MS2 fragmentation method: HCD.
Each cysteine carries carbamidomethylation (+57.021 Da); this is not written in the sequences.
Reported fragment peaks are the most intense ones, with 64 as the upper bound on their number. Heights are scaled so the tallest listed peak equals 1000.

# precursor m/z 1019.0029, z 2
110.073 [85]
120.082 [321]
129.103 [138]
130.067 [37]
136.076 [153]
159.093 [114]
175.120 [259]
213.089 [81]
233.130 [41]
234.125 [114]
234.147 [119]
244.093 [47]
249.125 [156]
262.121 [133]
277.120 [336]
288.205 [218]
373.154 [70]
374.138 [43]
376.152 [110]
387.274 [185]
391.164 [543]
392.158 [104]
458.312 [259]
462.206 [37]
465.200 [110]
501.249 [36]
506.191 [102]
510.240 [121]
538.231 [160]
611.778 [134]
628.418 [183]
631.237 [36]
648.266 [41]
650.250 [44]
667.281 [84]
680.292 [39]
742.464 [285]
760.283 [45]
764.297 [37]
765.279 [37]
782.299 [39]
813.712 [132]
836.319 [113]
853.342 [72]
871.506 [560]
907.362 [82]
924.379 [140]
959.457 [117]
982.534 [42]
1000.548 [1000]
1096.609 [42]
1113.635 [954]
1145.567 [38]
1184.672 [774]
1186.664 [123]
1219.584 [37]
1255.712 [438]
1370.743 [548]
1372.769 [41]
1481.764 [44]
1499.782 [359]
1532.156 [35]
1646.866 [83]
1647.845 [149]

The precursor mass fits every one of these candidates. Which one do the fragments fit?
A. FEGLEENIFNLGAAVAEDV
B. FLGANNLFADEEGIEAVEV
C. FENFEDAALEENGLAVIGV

(C)

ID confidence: very strong
Fragment annotation:
1000.548  y10
1113.635  y11
1184.672  y12
871.506  y9
1370.743  y14
391.164  b3
1255.712  y13
1499.782  y15
277.120  b2
120.082  immonium F
742.464  y8
458.312  y5
628.418  y7
538.231  b4
249.125  a2
924.379  b8
262.121  int. NF
510.240  a4
234.125  int. NF-CO
836.319  b7-NH3
506.191  int. NFED
667.281  b5
1646.866  y16
907.362  b8-NH3
853.342  b7
373.154  b3-H2O
650.250  b5-NH3
1481.764  y15-H2O
374.138  b3-NH3
1096.609  y11-NH3
982.534  y10-H2O
782.299  b6
764.297  b6-H2O
765.279  b6-NH3